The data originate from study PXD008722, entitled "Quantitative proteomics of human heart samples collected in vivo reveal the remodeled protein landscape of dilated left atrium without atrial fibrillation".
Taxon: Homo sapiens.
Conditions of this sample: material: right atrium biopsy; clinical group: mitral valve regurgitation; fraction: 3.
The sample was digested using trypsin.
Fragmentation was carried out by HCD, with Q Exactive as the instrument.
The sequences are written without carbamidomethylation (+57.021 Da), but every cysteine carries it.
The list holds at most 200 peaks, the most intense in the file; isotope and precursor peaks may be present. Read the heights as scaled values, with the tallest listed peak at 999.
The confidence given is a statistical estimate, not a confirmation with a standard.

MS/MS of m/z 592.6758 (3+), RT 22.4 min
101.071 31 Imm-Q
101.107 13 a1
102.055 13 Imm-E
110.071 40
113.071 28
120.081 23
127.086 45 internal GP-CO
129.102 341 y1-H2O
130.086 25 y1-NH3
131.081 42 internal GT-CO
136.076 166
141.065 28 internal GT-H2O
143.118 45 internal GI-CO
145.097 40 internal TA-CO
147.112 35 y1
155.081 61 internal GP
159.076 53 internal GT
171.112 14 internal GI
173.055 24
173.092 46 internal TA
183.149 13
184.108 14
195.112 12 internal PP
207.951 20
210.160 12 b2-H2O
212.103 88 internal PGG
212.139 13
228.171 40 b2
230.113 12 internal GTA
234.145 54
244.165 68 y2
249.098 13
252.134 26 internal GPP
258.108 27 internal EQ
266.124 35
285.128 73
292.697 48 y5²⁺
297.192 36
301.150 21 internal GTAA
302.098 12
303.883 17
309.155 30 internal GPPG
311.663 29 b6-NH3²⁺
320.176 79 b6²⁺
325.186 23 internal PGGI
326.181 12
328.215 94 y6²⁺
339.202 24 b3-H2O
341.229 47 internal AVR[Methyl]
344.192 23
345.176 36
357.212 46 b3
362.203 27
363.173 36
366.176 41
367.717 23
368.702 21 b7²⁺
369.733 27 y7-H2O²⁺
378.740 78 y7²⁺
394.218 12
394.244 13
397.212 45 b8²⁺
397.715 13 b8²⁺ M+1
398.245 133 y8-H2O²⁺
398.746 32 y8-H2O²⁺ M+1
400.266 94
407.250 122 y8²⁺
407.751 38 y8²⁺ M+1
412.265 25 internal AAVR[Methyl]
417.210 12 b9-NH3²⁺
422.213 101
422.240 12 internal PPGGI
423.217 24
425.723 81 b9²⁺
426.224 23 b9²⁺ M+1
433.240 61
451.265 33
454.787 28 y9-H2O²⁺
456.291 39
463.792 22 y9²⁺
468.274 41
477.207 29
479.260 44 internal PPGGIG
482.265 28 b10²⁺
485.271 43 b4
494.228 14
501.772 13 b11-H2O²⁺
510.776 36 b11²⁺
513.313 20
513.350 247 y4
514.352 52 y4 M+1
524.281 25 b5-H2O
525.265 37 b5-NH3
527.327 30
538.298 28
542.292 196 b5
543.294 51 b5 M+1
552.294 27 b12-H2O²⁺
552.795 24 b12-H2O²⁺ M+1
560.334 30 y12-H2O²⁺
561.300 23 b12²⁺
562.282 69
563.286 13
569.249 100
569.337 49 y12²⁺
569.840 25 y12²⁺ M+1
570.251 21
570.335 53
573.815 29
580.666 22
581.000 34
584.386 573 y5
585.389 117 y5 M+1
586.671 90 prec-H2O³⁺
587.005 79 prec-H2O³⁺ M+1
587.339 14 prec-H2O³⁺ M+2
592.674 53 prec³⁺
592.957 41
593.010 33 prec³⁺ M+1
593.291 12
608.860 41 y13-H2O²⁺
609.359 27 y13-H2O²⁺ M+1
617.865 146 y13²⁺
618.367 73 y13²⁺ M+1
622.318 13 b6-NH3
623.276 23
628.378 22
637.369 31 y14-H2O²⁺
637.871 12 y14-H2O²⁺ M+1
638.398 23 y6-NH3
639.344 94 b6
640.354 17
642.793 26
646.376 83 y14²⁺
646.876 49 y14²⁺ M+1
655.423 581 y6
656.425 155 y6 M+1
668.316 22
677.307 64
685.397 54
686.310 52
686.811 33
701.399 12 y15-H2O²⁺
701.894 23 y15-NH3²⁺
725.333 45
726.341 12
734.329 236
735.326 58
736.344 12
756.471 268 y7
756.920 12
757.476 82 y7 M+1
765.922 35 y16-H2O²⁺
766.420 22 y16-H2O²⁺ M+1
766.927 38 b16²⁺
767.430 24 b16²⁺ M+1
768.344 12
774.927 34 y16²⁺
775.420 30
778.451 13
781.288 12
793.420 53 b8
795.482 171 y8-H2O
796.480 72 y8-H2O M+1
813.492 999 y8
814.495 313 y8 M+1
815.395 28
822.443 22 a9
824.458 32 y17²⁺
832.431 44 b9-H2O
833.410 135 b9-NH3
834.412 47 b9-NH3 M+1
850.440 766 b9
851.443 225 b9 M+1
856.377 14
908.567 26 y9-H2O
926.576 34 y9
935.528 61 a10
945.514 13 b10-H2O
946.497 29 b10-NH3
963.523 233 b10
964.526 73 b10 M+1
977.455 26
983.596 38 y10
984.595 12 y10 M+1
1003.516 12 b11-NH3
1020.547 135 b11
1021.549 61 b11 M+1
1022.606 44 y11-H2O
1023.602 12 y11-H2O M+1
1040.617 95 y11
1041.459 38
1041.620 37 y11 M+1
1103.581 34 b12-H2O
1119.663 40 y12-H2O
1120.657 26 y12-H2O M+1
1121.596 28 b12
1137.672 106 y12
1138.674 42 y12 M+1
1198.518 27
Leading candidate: KVEQGPPGGIGTAAVR[Methyl]PK (favoured)